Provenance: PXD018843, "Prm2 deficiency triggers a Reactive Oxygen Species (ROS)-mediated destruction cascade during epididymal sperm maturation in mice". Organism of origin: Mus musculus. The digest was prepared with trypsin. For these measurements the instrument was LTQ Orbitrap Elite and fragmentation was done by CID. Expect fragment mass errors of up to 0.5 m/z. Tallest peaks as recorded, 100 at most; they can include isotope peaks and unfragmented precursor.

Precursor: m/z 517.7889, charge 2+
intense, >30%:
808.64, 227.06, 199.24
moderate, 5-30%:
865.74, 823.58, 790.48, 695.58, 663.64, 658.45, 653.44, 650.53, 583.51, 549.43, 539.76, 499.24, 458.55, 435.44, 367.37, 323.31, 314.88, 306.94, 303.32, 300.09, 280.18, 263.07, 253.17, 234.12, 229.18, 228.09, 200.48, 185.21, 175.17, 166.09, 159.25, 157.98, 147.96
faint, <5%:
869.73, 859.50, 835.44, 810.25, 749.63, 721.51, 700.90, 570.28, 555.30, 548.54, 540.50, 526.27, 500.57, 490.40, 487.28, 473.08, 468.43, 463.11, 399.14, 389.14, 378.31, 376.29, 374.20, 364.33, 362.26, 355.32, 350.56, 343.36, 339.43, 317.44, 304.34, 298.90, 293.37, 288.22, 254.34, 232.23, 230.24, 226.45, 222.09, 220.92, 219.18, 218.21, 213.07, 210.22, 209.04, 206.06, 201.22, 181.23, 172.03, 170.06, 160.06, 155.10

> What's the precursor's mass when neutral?
1033.563 Da [(m/z − 1.00728) × 2].

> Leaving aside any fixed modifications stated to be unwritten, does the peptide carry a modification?
Yes, it bears oxidation on M7.

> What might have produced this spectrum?
1) LLSATNM[+15.9949]LR (near certain)

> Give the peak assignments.
y1 at 175.17; a2 at 199.24; b2 at 227.06; y2 at 288.22; b4-18 at 367.37; y3 at 435.44; y4 at 549.43; b6-17 at 583.51; y5 at 650.53; y7-18 at 790.48; y7 at 808.64

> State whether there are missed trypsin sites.
Zero missed sites.

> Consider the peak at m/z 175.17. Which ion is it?
The peak at m/z 175.17 is the ion y1, which here means the last residue (R), charge 1+.

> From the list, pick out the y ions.
y1, y2, y3, y4, y5 and y7.

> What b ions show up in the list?
b2.